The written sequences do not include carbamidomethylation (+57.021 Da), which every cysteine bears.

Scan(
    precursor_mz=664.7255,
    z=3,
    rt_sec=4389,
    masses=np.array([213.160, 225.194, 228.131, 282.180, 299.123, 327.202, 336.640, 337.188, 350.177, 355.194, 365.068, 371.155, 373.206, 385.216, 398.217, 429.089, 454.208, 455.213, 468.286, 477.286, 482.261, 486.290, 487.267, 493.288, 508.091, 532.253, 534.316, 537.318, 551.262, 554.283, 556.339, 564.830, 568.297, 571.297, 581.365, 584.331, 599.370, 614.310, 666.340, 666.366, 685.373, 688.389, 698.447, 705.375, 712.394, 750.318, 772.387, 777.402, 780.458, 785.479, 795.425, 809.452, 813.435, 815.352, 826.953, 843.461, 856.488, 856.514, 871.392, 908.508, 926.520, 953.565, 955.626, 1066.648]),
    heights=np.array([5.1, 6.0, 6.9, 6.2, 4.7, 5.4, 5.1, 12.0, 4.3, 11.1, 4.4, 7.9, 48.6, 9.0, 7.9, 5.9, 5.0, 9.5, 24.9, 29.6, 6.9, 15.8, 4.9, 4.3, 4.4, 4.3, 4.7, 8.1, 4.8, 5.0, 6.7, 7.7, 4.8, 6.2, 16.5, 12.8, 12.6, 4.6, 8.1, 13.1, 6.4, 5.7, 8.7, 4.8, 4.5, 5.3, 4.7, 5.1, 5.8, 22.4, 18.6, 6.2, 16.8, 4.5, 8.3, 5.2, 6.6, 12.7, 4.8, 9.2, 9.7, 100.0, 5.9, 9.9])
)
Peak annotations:
- y3, 373.206
- y4, 486.290
- y5, 599.370
- y6, 698.447
- y7, 785.479
- y8, 856.514
- y9, 953.565
- y9++, 477.286
- y10, 1066.648
- b2, 213.160
- b5, 584.331
- b6, 712.394
- b7, 813.435
- b8, 926.520
- y3-H2O, 355.194
- y4-H2O, 468.286
- y5-H2O, 581.365
- b7-H2O, 795.425
- b8-H2O, 908.508
- internal LPA, 282.180
Candidate sequences:
#1 VLEELQTLLPASVIIPEK (very high)
Modified residues: none | Chemical formula: C92H158N20O28 | Monoisotopic mass: 1991.1554 Da | Precursor error: -0.4 ppm | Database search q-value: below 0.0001 | Order not fixed by the main ion series: V1-L2, E3-L5, P16-K18

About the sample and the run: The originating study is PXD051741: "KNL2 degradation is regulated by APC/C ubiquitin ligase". This sample is of Arabidopsis thaliana origin. The digesting enzyme was trypsin. Instrument used: maXis.